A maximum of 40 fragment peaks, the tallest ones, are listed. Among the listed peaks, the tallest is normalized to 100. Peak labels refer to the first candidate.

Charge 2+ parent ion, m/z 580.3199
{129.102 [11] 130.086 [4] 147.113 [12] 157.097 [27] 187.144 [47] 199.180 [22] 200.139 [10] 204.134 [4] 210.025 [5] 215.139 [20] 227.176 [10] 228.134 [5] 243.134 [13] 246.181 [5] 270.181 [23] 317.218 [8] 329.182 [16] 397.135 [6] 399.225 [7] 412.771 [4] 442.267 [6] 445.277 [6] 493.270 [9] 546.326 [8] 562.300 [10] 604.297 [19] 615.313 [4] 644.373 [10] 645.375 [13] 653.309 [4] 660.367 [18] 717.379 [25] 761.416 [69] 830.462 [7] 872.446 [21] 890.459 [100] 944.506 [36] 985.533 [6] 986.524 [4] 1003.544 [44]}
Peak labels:
147.113  y1
246.181  y2
317.218  y3
445.277  y4
546.326  y5
660.367  y6
761.416  y7
890.459  y8
1003.544  y9
157.097  b1
270.181  b2
399.225  b3
130.086  y1-NH3
872.446  y8-H2O
985.533  y9-H2O
986.524  y9-NH3
493.270  y9-H2O++
129.102  a1
215.139  internal LE-CO
243.134  internal LE
Rank 1: [+43.0058]-LLETNTQAVK (0.85); something unlisted (0.15)
Modifications: carbamylation on the N-terminus | Theoretical neutral mass: 1158.6245 Da | Matched intensity: 61% | Bond coverage: 9 of 9

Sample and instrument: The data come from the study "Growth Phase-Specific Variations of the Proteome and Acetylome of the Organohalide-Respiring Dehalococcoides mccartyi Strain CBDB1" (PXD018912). Derived from Dehalococcoides mccartyi CBDB1. Urea lysis with freeze/thaw and sonication, DTT/IAA, trypsin digestion, C18 desalting; acetyl-lysine peptides enriched with PTMScan antibody beads; nanoLC C18 100 min gradient, Orbitrap Fusion or Q Exactive HF, HCD data-dependent acquisition. Conditions of this sample: strain: CBDB1; material: cells; medium: carbonate-buffered synthetic medium with acetate, hydrogen and 1,2,3-trichlorobenzene. Peptides were generated by digestion with trypsin.